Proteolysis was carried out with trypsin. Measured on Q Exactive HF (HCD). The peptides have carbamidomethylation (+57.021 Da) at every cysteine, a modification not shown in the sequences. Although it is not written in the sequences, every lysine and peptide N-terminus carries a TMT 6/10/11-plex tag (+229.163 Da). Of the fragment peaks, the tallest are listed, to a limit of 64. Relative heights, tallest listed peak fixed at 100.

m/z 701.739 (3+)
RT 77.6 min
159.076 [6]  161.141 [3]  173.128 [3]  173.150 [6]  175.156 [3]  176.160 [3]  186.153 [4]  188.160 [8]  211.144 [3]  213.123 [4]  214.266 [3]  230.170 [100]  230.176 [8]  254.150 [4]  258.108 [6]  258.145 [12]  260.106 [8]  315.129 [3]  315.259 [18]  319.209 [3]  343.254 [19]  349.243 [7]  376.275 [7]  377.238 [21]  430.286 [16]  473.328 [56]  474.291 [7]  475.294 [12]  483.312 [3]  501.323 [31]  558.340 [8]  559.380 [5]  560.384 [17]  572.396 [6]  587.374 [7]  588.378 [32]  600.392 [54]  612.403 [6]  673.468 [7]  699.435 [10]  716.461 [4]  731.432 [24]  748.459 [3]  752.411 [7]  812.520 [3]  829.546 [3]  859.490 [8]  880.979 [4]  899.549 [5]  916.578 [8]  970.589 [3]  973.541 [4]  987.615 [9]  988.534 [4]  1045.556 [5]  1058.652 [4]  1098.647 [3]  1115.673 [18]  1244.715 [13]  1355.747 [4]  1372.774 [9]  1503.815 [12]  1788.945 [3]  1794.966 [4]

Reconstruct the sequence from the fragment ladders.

The precursor has m/z 701.739 and charge 3+, which gives a neutral mass of 2102.195 Da.

From a start of water plus a proton (19.018), the y ions read from the C-terminal end:
y1 376.275: +357.257 = K(+229.16)
y2 473.328: +97.053 = P
y4 716.461: +243.133 = tentatively R + S, order unknown
y5 829.546: +113.085 = L/I
y6 916.578: +87.032 = S
y7 987.615: +71.037 = A
y8 1058.652: +71.037 = A
y9 1115.673: +57.021 = G
y10 1244.715: +129.042 = E
y11 1372.774: +128.059 = Q
y12 1503.815: +131.041 = M
From the end of the y ladder to the whole peptide (MH+): 599.39 = an open gap

Series: b; read from: N-terminus; start: a proton (1.007):
b1 343.254: +342.247 = L/I with the terminal +229.16
b2 430.286: +87.032 = S
b3 501.323: +71.037 = A
b4 600.392: +99.069 = V
b5 731.432: +131.040 = M
b6 859.490: +128.058 = Q
b7 988.534: +129.044 = E
b8 1045.556: +57.022 = G

From these steps alone: LSAVMQEGAASL[gap 243.133]PK. Each L may be isoleucine.

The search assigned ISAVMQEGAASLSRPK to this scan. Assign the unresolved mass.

- SR: calculated 243.133, observed 243.133
The whole peptide comes to 2102.192 Da, against 2102.195 measured.

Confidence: near certain
Peak labels:
- 230.170: intact tag
- 473.328: y2
- 600.392: b4
- 501.323: b3
- 731.432: b5
- 343.254: b1
- 315.259: a1
- 1115.673: y9
- 430.286: b2
- 1244.715: y10
- 258.145: internal-SAV
- 1503.815: y12
- 699.435: y4-NH3
- 1372.774: y11
- 987.615: y7
- 859.490: b6
- 916.578: y6
- 558.340: y9^2
- 260.106: internal-MQ
- 376.275: y1
- 752.411: y12^2
- 258.108: internal-QE
- 572.396: a4
- 612.403: y3-NH3
- 159.076: internal-SA
- 899.549: y6-NH3
- 1045.556: b8
- 988.534: b7
- 1355.747: y11-NH3
- 1058.652: y8
- 880.979: y15^2
- 716.461: y4
- 970.589: y7-NH3
- 315.129: internal-QEG
- 1098.647: y9-NH3
- 483.312: b3-H2O
- 829.546: y5
- 812.520: y5-NH3